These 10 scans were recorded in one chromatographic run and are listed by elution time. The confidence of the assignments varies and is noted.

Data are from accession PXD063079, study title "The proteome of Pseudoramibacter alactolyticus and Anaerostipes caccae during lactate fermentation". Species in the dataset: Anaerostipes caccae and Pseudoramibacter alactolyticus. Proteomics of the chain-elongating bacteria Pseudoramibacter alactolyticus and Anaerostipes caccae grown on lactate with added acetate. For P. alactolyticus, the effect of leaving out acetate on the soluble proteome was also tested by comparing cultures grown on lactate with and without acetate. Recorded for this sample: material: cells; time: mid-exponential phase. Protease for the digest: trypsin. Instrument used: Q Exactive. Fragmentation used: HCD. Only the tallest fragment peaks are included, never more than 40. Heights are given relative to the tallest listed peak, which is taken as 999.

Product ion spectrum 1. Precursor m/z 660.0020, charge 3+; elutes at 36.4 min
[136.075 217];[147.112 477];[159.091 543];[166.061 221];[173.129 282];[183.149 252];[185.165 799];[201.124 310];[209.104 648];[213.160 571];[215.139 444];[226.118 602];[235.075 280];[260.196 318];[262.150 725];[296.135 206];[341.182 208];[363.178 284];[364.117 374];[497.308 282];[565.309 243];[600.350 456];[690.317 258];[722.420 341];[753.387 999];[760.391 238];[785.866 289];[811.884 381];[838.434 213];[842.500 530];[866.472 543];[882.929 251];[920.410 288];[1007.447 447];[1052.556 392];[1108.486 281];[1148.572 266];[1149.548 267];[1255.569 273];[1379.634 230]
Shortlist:
1. GTKPLPQFTSC(cam)C(cam)PAWVK picked at isotope +1 [very high, 99%]
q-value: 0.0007
Assignments: 147.112 y1 | 600.350 y5 | 760.391 y6 | 920.410 y7 | 1007.447 y8 | 1108.486 y9 | 1255.569 y10 | 497.308 b5 | 722.420 b7 | 159.091 imm. W

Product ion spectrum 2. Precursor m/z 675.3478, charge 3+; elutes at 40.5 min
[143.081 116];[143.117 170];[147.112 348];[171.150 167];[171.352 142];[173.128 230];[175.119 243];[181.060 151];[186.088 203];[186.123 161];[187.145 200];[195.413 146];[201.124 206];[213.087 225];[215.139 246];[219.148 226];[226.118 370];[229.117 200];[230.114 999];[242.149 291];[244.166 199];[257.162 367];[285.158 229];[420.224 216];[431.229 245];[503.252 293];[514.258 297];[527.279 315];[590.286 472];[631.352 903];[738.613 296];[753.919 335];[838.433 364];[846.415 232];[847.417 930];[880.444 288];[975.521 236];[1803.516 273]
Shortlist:
1. GQTQVM(ox)TVTTLGSLSEAQR picked at isotope +1 [high, 90%]
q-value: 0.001
Assignments: 175.119 y1 | 503.252 y4 | 590.286 y5 | 847.417 y8 | 631.352 y12++ | 186.088 b2 | 514.258 b5

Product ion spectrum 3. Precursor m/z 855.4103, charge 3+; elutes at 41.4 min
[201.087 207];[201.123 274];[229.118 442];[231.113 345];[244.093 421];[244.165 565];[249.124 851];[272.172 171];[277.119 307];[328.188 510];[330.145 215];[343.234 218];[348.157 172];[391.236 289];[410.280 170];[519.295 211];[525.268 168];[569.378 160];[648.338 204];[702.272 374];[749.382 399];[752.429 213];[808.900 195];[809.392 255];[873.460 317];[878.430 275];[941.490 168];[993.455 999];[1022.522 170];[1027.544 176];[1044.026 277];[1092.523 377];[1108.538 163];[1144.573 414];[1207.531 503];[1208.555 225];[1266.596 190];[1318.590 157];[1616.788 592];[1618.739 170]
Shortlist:
1. EFAENEVKPLAQDVDETEQFPK picked at isotope +1 [high, 95%]
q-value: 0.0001
Assignments: 244.165 y2 | 391.236 y3 | 519.295 y4 | 648.338 y5 | 749.382 y6 | 878.430 y7 | 993.455 y8 | 1092.523 y9 | 1616.788 y14 | 808.900 y14++ | 1044.026 y18++ | 1108.538 y19++ | 277.119 b2 | 348.157 b3 | 1318.590 y11-NH3 | 330.145 b3-H2O | 702.272 b6-H2O | 249.124 a2 | 201.087 int. AE | 201.123 int. EV-CO | 229.118 int. EV | 244.093 int. EN | 410.280 int. KPLA | 525.268 int. PLAQD

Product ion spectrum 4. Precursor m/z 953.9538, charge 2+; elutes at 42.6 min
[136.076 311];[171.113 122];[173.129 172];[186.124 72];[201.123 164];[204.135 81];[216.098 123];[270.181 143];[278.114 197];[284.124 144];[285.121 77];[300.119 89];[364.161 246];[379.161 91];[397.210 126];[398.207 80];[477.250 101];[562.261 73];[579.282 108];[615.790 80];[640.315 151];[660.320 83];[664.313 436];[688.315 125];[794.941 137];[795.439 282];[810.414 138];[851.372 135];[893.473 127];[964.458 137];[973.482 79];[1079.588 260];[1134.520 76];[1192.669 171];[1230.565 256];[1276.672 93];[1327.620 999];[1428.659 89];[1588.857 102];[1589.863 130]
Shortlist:
1. SLYNTPPC(cam)YGIYIC(cam)GK picked at isotope +1 [very high, 99%]
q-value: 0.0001
Assignments: 204.135 y2 | 364.161 y3 | 477.250 y4 | 640.315 y5 | 810.414 y7 | 973.482 y8 | 1230.565 y10 | 615.790 y10++ | 1327.620 y11 | 664.313 y11++ | 1428.659 y12 | 201.123 b2 | 579.282 b5 | 186.124 y2-H2O | 173.129 a2 | 171.113 int. GI | 216.098 int. NT | 278.114 int. YN | 379.161 int. YNT | 688.315 int. PPC(cam)YGI | 136.076 imm. Y

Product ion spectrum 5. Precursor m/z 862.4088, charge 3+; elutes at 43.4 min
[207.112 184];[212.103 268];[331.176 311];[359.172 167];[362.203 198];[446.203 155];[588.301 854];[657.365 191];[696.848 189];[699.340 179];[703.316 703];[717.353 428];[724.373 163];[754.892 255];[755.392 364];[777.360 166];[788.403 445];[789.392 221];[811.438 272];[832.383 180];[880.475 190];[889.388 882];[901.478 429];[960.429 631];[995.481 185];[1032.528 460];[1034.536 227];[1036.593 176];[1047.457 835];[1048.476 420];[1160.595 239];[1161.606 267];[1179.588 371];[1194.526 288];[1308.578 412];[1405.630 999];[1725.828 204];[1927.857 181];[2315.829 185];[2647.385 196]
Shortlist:
1. AIKESQMIMFPGGFSAGDEPEGSAK picked at isotope +1 [very high, 99%]
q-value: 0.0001
Assignments: 362.203 y4 | 588.301 y6 | 717.353 y7 | 359.172 y7++ | 832.383 y8 | 889.388 y9 | 960.429 y10 | 1047.457 y11 | 1194.526 y12 | 1308.578 y14 | 1405.630 y15 | 703.316 y15++ | 1927.857 y19 | 657.365 b6 | 788.403 b7 | 901.478 b8 | 1032.528 b9 | 1179.588 b10 | 699.340 y7-H2O | 212.103 int. PGG | 446.203 int. PGGFS

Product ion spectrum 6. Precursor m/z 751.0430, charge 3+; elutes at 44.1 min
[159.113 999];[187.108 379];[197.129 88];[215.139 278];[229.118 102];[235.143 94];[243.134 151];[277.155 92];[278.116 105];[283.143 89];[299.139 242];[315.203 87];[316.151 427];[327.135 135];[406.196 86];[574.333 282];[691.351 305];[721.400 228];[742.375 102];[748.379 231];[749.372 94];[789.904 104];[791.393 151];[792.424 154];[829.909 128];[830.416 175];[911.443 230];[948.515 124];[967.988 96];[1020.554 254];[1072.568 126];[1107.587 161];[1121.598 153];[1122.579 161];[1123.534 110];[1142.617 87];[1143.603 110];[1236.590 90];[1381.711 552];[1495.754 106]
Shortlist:
1. SVEIYYNPYTTKLEC(cam)EIK picked at isotope +1 [very high, 99%]
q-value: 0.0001
Assignments: 791.393 y6 | 1020.554 y8 | 1121.598 y9 | 1381.711 y11 | 691.351 y11++ | 1495.754 y12 | 748.379 y12++ | 829.909 y13++ | 911.443 y14++ | 967.988 y15++ | 187.108 b2 | 316.151 b3 | 159.113 a2 | 215.139 int. EI-CO | 229.118 int. VE | 243.134 int. EI | 277.155 int. IY | 278.116 int. YN | 299.139 int. YY-CO | 327.135 int. YY | 406.196 int. EIY | 830.416 y13++ 13C

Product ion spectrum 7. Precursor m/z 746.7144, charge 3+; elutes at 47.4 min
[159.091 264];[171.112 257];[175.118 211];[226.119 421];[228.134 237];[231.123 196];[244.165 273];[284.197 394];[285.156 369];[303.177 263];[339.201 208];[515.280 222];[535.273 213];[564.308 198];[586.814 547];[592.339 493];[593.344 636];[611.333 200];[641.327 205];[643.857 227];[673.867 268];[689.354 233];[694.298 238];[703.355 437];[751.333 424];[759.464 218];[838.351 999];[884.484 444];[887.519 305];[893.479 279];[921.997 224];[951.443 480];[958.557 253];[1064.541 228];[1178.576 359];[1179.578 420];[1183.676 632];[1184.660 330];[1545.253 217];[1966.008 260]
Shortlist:
1. KHDN(deam)VIHTLNLLSGMMEQR picked at isotope +1 [low, 55%]
2. KHDNVIHTLNLLSGMMEQR picked at isotope +2 [very low, 35%]
The extra dalton could be deamidation or an isotope peak.
Assignments (first sequence): 175.118 y1 | 303.177 y2 | 694.298 y5 | 751.333 y6 | 838.351 y7 | 951.443 y8 | 1064.541 y9 | 1178.576 y10 | 643.857 b11++ | 1179.578 y10 13C

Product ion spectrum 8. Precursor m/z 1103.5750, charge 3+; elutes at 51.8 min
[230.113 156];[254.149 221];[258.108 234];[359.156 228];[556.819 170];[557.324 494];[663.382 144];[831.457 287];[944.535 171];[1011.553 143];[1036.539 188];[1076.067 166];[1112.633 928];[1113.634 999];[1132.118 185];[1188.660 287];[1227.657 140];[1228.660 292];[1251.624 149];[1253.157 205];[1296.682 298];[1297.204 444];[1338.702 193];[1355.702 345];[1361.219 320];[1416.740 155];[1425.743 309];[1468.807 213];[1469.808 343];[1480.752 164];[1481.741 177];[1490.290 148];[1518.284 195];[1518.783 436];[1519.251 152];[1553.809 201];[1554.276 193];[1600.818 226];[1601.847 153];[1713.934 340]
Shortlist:
1. VTAGEQESEILEGHILMIQ(deam)DPAIKEQIDAK picked at isotope +2 [moderate, 70%]
2. VTAGEQESEILEGHILMIQDPAIKEQIDAK picked at isotope +3 [very low, 15%]
The extra dalton could be deamidation or an isotope peak.
Assignments (first sequence): 831.457 y7 | 944.535 y8 | 1112.633 y10 | 556.819 y10++ | 1227.657 y11 | 1469.808 y13 | 1600.818 y14 | 1713.934 y15 | 1132.118 y20++ | 1188.660 y21++ | 1253.157 y22++ | 1296.682 y23++ | 1361.219 y24++ | 1518.284 y27++ | 1553.809 y28++ | 1338.702 y12-H2O | 1416.740 y25-NH3++ | 1480.752 y26-H2O++ | 254.149 b3-H2O | 230.113 int. TAG | 258.108 int. EQ | 359.156 int. TAGE | 557.324 y10++ 13C | 1113.634 y10 13C | 1228.660 y11 13C | 1518.783 y27++ 13C

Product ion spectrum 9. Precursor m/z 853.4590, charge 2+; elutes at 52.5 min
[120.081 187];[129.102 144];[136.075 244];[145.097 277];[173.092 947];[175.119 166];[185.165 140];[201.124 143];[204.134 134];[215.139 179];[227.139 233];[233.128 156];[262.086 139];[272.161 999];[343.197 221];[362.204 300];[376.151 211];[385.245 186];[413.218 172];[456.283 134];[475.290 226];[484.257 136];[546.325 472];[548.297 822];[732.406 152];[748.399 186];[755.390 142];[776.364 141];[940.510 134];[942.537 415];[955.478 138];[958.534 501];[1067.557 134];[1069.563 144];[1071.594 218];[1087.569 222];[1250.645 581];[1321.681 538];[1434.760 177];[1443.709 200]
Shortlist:
1. TAVIAYEP(ox)IWAIGTGK [low, 40%]
2. TAVIAYEPIW(ox)AIGTGK [very low, 35%]
Too few site-determining ions to place the modification firmly.
Assignments (first sequence): 204.134 y2 | 362.204 y4 | 475.290 y5 | 546.325 y6 | 732.406 y7 | 958.534 y9 | 1087.569 y10 | 1250.645 y11 | 1321.681 y12 | 1434.760 y13 | 173.092 b2 | 272.161 b3 | 385.245 b4 | 456.283 b5 | 748.399 b7 | 129.102 y1-H2O | 1069.563 y10-H2O | 145.097 a2 | 227.139 int. P(ox)I | 343.197 int. AIGT | 413.218 int. P(ox)IW | 484.257 int. P(ox)IWA | 136.075 imm. Y

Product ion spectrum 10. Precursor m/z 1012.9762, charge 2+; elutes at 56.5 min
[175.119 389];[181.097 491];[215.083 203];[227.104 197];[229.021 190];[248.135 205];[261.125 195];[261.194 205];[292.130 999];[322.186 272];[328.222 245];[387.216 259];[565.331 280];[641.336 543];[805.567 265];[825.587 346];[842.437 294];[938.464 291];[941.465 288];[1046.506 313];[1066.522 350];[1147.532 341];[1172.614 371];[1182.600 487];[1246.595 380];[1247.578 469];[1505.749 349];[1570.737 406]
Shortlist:
1. YQVGC(cam)GIVDIM(ox)MHTLDR picked at isotope +1 [low, 50%]
2. YQVGC(cam)GIVDIMM(ox)HTLDR picked at isotope +1 [low, 40%]
Too few site-determining ions to place the modification firmly.
Assignments (first sequence): 175.119 y1 | 641.336 y5 | 1147.532 y9 | 1246.595 y10 | 292.130 b2 | 1182.600 y10-CH4SO